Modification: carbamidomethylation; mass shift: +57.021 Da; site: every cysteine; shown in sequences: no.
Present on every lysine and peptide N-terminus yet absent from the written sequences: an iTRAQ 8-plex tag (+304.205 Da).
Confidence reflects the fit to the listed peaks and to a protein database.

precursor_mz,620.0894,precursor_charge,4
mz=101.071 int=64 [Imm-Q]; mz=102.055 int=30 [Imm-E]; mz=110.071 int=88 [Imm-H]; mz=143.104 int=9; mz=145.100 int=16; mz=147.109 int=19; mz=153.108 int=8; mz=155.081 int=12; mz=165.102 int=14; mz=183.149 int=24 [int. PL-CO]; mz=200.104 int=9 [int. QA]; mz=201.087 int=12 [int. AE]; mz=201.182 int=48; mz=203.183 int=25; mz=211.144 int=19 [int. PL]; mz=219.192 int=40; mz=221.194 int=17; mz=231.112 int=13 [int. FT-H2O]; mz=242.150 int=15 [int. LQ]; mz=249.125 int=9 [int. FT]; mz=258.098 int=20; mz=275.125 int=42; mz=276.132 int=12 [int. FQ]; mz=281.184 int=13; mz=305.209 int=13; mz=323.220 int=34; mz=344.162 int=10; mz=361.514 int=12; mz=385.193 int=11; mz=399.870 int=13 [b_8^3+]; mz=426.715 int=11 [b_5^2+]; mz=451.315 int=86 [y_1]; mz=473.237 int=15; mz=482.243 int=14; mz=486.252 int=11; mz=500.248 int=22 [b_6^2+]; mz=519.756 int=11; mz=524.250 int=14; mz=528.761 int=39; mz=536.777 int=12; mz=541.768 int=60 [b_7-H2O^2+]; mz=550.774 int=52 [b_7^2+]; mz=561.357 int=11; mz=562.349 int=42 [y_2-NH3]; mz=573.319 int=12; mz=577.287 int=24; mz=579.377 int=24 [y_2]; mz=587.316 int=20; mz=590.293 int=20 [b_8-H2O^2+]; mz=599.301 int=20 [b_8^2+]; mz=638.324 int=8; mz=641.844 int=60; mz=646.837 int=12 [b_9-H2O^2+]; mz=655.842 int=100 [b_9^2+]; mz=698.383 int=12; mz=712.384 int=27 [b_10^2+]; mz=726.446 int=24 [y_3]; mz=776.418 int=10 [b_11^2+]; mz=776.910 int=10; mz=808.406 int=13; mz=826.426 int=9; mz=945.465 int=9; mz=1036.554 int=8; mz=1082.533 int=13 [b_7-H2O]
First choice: HHGSEFTPLLQAEFQK [99%]
Modified residues: only the fixed ones
Molecular formula: C99[13C]14H173N29[15N]2O31
Monoisotopic mass: 2476.3324 Da
Error: -1.6 ppm
Bond coverage: 10 of 15
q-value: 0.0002
Residues whose order the peaks leave open: H1-E5, A12-E13

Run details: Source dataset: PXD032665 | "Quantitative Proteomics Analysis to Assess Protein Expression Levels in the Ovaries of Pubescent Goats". Organism of origin: Capra hircus. Recorded for this sample: strain: Anhui white goat; material: ovary; itraq mix: prepubertal and pubertal ovaries. The sample was digested using trypsin. The mass spectrometer was Q Exactive HF.